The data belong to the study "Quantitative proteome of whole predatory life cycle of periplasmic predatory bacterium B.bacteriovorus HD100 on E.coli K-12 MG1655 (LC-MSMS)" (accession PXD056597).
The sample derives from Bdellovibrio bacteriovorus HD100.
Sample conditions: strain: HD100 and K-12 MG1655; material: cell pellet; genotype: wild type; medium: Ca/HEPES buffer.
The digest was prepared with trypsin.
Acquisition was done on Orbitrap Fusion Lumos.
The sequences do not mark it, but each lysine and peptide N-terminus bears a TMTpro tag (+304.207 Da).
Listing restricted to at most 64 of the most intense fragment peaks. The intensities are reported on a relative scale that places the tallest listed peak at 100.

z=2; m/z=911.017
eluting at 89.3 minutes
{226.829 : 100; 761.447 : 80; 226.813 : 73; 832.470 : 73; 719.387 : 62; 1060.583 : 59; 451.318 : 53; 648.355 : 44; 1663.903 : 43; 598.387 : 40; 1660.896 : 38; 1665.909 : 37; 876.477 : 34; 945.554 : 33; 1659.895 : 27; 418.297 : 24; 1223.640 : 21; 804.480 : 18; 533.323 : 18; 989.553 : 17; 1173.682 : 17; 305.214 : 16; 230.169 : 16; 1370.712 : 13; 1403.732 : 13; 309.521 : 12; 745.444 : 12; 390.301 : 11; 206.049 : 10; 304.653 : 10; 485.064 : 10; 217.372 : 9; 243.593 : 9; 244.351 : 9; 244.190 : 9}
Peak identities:
- 451.318: y_1+
- 598.387: y_2+
- 761.447: y_3+
- 876.477: y_4+
- 989.553: y_5+
- 1173.682: y_7+
- 1403.732: y_9+
- 418.297: b_1+
- 533.323: b_2+
- 648.355: b_3+
- 719.387: b_4+
- 832.470: b_5+
- 945.554: b_6+
- 1060.583: b_7+
- 1223.640: b_8+
- 1370.712: b_9+
- 390.301: a_1+
- 804.480: a_5+
- 305.214: tag ion
Best candidate: LDDAIIDYFK
Certainty: almost certain, 99%
PTMs: only the fixed ones; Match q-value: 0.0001; Source protein: Cell shape-determining protein MreB (mreB, Q6MMA0); Taxon: Bdellovibrio bacteriovorus; Observed mass: 1820.019 Da; Order not fixed by the main ion series: none